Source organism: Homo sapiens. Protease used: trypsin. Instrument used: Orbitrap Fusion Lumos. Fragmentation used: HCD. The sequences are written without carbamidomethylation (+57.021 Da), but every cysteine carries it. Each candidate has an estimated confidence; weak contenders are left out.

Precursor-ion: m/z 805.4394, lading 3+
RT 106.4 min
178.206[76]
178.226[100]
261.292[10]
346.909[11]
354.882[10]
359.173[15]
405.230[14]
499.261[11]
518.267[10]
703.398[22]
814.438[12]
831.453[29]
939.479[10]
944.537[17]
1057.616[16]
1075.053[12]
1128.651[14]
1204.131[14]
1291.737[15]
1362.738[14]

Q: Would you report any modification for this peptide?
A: No, nothing to report.

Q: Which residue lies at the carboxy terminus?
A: The residue is arginine (R).

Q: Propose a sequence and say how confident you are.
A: NMLLQNPQLAYALLQAQVVMR, 99%

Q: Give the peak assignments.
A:
359.173: b3
405.230: y3
703.398: y6
814.438: y7-NH3
831.453: y7
939.479: b8
944.537: y8
1057.616: y9
1128.651: y10
1291.737: y11
1362.738: y12

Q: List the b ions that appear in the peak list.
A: b3 and b8.